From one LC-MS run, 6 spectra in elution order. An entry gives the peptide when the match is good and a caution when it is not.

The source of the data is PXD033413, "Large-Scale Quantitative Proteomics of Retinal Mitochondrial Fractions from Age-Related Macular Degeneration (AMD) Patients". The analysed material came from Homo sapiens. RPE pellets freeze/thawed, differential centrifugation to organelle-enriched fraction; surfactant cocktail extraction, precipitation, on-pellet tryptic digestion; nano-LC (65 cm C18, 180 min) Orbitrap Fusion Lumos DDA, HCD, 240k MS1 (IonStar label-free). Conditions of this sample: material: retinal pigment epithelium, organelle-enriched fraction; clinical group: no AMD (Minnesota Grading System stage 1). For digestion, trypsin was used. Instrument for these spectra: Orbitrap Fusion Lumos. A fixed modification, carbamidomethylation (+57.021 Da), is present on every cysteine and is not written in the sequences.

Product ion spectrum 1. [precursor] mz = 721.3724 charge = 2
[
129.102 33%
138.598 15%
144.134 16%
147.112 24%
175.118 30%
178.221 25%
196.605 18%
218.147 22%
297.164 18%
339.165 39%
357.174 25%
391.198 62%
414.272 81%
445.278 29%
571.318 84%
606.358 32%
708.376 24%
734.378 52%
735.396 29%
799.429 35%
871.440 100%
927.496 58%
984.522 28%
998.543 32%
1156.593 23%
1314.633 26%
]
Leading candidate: KAEELHYPLGER (confidence 0.90)
Calculated monoisotopic mass: 1440.7361 Da
Bond coverage: 5 of 11
Stretches of unproven order: K1-E4, P8-E11
Explained peaks: y1 175.118, b5 571.318, b6 708.376, y6 734.378, b7 871.440, y8 984.522

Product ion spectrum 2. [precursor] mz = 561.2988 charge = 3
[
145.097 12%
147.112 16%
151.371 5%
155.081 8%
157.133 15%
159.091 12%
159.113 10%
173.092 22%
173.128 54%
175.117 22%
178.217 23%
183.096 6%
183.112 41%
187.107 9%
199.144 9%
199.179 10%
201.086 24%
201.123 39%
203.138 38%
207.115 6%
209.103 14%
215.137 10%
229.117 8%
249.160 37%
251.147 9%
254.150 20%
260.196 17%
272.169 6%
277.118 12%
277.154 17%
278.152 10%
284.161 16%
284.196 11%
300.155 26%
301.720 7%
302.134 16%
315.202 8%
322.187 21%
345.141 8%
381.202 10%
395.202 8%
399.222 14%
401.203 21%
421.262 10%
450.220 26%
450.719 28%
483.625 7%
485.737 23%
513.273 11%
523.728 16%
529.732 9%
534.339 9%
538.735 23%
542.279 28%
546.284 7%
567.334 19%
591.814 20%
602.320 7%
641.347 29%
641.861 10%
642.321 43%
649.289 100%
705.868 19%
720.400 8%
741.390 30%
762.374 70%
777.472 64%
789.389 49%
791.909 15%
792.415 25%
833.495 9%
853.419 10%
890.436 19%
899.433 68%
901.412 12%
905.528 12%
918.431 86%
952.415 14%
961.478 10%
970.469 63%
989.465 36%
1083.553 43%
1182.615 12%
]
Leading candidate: VTAEVVLAHLGGGS(fo)TSR (confidence 0.35); alternatively VTAEVVLAHLGGGSTS(fo)R (confidence 0.35); alternatively VTAEVVLAHLGGGST(fo)SR (confidence 0.15)
The fragments leave the site open.
Explained peaks (best match): TA-CO internal 145.097, TA-H2O internal 155.081, TA internal 173.092, a2 173.128, y1 175.117, b2-H2O 183.112, VV internal 199.144, AE internal 201.086, b2 201.123, AH internal 209.103, EV internal 229.117, HL internal 251.147, b3-H2O 254.150, VLA internal 284.196, AEV internal 300.155, TAE internal 302.134, LAH internal 322.187, AEVV internal 399.222, b4 401.203, y9++ 450.220, y9++ M+1 450.719, y10++ 485.737, y11++ 542.279, y12++ 591.814, y13++ 641.347, y7 649.289, y14++ 705.868, y15++ 741.390, y8 762.374, y16++ 791.909, y16++ M+1 792.415, y9 899.433, y10 970.469, y11 1083.553, y12 1182.615

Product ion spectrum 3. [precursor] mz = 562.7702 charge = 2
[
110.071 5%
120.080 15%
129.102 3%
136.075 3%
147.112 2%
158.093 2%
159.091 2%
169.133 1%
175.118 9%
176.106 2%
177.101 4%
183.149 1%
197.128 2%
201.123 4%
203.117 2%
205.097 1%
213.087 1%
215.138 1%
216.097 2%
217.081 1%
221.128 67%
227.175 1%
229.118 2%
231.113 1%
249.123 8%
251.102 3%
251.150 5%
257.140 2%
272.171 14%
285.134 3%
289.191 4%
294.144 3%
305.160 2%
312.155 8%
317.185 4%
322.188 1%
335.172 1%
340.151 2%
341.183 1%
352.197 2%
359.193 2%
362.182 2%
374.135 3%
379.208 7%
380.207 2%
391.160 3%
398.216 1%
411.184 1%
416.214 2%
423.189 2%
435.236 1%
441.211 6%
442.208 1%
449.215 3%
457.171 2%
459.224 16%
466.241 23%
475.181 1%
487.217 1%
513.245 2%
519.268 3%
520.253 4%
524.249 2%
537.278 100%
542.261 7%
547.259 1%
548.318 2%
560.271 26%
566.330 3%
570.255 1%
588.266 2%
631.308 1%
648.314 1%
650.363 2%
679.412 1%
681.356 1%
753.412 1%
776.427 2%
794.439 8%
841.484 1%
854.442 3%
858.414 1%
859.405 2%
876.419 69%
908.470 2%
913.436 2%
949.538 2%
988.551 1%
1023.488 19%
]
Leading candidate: TFD(-h2o)EIASGFR (confidence 0.80); alternatively TFDE(-h2o)IASGFR (confidence 0.05)
The fragments leave the site open.
Explained peaks (best match): immonium F 120.080, y1-NH3 158.093, y1 175.118, GF-CO internal 177.101, GF internal 205.097, ASG internal 216.097, a2 221.128, b2-H2O 231.113, b2 249.123, y2-NH3 305.160, y2 322.188, D(-h2o)EI internal 340.151, y3-NH3 362.182, FD(-h2o)E internal 374.135, y3 379.208, D(-h2o)EIA internal 411.184, y4-NH3 449.215, b4-H2O 457.171, y4 466.241, b4 475.181, FD(-h2o)EI internal 487.217, y5-H2O 519.268, y5-NH3 520.253, y5 537.278, a5 560.271, b5-H2O 570.255, b5 588.266, y6 650.363, y8-H2O 858.414, y8 876.419, y9 1023.488

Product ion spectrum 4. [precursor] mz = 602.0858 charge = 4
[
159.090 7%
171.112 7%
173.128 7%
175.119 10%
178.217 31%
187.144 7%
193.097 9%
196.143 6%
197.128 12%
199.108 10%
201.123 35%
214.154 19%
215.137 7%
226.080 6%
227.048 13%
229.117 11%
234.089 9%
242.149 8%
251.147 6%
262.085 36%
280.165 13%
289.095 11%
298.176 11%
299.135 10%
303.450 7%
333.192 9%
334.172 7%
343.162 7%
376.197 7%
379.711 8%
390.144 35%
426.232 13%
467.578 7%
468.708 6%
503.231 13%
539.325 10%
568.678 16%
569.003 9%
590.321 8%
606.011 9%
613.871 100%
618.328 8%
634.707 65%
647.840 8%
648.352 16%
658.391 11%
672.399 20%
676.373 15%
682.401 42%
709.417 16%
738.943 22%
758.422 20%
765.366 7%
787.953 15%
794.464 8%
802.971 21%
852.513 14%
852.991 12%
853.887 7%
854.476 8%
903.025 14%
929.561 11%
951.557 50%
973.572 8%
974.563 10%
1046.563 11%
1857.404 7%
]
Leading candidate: TCQLPTVQLHPSLPLPPRPPR as its M+1 isotope (confidence 0.99)
Calculated monoisotopic mass: 2403.3209 Da
Bond coverage: 11 of 20
Stretches of unproven order: T1-C2, P11-L13, P14-P20
Explained peaks: PT-CO internal 171.112, TV-CO internal 173.128, y1 175.119, PT internal 199.108, TV internal 201.123, QL-CO internal 214.154, a2 234.089, QL internal 242.149, b2 262.085, PTV-H2O internal 280.165, CQ internal 289.095, PTV internal 298.176, b3 390.144, PTVQ internal 426.232, b4 503.231, y15+++ 568.678, y11++ 613.871, y17+++ 634.707, y18+++ 672.399, PTVQLH internal 676.373, y12++ 682.401, y13++ 738.943, y14-NH3++ 794.464, y14++ 802.971, y15++ 852.513, y16++ 903.025, y8 929.561, y17++ 951.557

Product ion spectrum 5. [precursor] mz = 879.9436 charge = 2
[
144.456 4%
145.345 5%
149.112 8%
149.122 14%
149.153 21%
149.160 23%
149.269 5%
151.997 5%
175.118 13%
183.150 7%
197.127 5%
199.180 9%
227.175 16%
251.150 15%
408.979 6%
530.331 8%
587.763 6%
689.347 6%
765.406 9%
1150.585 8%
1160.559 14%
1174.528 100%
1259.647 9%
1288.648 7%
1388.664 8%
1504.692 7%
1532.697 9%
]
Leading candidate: LLGSTIPLCS(fo)AQWER (confidence 0.35)
Explained peaks: y1 175.118, a2 199.180, b2 227.175, y9++ 587.763, y5 689.347, y9 1174.528, y11 1388.664, y13 1532.697

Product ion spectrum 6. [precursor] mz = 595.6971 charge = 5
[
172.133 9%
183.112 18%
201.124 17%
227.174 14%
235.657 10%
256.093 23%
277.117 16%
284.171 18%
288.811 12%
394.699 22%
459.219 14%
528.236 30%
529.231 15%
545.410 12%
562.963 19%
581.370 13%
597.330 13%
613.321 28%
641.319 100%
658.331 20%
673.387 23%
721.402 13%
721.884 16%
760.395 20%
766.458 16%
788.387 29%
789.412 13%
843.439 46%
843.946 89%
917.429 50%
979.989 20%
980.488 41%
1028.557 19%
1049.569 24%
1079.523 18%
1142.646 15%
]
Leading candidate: RCGPGLFEVGSEPFYHLFDGQALLHK (confidence 0.90)
Calculated monoisotopic mass: 2973.4596 Da
Bond coverage: 10 of 25
Stretches of unproven order: R1-G5, G10-E12, P13-L17, F18-D19, G20-Q21, A22-L24, H25-K26
Explained peaks: LL internal 227.174, FE internal 277.117, y2 284.171, b7++ 394.699, b8++ 459.219, b5 528.236, y5 581.370, a6 613.321, b6 641.319, PFYHL internal 658.331, a7 760.395, y7 766.458, b7 788.387, y14++ 843.439, y14++ M+1 843.946, b8 917.429, y17++ 979.989, y17++ M+1 980.488, y9 1028.557